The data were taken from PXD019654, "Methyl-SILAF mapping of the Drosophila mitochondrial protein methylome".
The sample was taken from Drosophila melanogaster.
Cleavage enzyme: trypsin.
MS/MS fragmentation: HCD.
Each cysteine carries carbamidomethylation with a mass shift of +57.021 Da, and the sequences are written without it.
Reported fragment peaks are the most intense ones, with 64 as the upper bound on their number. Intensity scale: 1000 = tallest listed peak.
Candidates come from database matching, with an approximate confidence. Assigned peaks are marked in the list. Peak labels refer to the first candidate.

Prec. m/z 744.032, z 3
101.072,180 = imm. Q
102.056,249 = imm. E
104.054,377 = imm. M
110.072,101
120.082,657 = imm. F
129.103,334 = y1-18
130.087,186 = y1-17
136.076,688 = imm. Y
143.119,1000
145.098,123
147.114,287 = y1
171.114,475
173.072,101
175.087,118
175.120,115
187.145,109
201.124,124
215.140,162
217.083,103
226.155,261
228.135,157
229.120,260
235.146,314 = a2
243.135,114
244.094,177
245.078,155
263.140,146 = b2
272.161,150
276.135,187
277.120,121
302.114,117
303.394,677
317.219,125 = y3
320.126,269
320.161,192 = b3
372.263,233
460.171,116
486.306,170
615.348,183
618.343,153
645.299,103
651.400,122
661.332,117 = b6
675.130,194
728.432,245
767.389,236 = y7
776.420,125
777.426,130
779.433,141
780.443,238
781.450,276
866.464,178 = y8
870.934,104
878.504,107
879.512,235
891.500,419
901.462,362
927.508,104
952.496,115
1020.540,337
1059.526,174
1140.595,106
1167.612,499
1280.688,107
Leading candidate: VYGLNNIQADEM[Oxidation]VEFSSGLK
Confidence: 0.90
Competing matches: none in contention
Modified residues: oxidation on M12
Chemical formula: C97H152N24O34S
Calculated mass: 2229.0623 Da
Cleavages seen: 7 of 19
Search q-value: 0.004
Protein's organism: Drosophila melanogaster